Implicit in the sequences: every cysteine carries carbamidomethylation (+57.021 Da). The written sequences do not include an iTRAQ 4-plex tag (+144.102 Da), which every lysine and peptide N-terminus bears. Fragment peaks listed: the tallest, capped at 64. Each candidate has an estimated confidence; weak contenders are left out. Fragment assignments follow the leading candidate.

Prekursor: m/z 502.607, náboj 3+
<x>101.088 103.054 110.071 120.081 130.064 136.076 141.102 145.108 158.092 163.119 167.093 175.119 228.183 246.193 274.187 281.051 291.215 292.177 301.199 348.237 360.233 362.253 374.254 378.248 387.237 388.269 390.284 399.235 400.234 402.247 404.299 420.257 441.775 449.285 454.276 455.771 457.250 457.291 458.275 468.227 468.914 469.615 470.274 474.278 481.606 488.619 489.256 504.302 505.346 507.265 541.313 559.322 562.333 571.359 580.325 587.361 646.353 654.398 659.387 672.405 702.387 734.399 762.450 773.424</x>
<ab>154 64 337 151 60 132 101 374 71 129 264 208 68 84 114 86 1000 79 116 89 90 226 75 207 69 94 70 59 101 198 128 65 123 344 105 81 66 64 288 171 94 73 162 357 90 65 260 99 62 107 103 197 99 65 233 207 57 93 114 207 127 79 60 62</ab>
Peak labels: {"291.215": "y(1)+ +K", "378.248": "y(2)+ +S", "449.285": "y(3)+ +A", "580.325": "y(4)+ +M", "458.275": "b(3)+ +VVD", "571.359": "b(4)+ +L", "274.187": "y(1)-NH3+", "654.398": "b(5)-CH4SO+", "110.071": "immonium H", "145.108": "tag ion"}
Putative peptide: VVDLM(+15.99)AHMASK, probability 0.80; VVDLMAHM(+15.99)ASK, probability 0.20
The peaks do not settle the modification site.

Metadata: Sampled organism(s): Homo sapiens. Sample conditions: material: brain vessel tissue; groups in itraq mix: control and three intracranial aneurysm subgroups (pooled). Digestion enzyme: trypsin. Fragmentation was carried out by HCD, with LTQ Orbitrap as the instrument.